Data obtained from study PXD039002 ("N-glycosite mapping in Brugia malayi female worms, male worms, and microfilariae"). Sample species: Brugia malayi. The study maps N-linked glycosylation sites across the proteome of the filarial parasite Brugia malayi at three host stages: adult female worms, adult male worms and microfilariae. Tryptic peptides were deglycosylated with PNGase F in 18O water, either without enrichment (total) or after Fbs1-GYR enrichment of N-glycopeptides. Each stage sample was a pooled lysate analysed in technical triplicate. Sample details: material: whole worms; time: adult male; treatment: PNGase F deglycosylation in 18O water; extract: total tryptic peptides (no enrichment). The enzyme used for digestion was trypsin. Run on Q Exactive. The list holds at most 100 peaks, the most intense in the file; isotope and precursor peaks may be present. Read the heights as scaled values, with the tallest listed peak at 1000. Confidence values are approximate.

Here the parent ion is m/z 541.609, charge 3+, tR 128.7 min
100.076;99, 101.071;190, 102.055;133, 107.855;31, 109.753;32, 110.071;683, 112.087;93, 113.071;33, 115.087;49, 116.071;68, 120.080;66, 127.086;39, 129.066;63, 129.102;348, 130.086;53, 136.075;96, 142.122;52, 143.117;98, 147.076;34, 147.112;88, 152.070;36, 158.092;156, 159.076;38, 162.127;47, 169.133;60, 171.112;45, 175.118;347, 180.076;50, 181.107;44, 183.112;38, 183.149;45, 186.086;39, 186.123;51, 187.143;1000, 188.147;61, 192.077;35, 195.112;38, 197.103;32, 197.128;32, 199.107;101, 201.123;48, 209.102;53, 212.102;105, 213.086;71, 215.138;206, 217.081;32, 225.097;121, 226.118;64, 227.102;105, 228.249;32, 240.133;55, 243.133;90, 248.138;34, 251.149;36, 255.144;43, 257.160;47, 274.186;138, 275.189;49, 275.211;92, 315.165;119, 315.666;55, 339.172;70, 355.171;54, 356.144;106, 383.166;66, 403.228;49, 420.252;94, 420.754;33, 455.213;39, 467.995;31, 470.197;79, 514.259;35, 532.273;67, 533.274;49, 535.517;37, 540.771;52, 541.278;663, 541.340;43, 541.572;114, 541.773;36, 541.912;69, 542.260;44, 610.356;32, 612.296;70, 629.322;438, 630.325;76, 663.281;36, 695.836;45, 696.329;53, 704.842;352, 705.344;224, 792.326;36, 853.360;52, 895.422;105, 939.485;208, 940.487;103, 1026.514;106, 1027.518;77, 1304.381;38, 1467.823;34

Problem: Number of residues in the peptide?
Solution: The peptide is 15 residues long.

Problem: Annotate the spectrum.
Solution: 102.055 imm E, 110.071 imm H, 112.087 imm R-NH3, 158.092 y1-NH3, 159.076 int. SA, 175.118 y1, 181.107 int. AH-CO, 183.112 int. LS-H2O, 187.143 a2, 188.147 a2 isotope, 197.103 int. HS-CO, 197.128 b2-H2O, 199.107 int. PE-CO, 201.123 int. LS, 209.102 int. AH, 212.102 int. PN, 215.138 b2, 225.097 int. HS, 227.102 int. PE, 257.160 y2-NH3, 274.186 y2, 275.189 y2 isotope, 315.165 y5(2+), 315.666 y5(2+) isotope, 356.144 int. PEE, 383.166 int. SSAH, 403.228 y3, 455.213 int. VPEE, 514.259 y4-H2O, 532.273 y4, 533.274 y4 isotope, 612.296 y5-NH3, 629.322 y5, 630.325 y5 isotope, 695.836 y13-H2O(2+), 696.329 y13-NH3(2+), 704.842 y13(2+), 705.344 y13(2+) isotope, 895.422 b9, 939.485 y8, 940.487 y8 isotope, 1026.514 y9, 1027.518 y9 isotope

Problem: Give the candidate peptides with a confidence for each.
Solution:
1) TLSSAHSPNVPEEVR [0.99]

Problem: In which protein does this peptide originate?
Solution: PPM-type phosphatase domain-containing protein (Bma-fem-2, A0A4E9F1P8), residues 279 to 293.

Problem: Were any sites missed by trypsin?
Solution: It has none.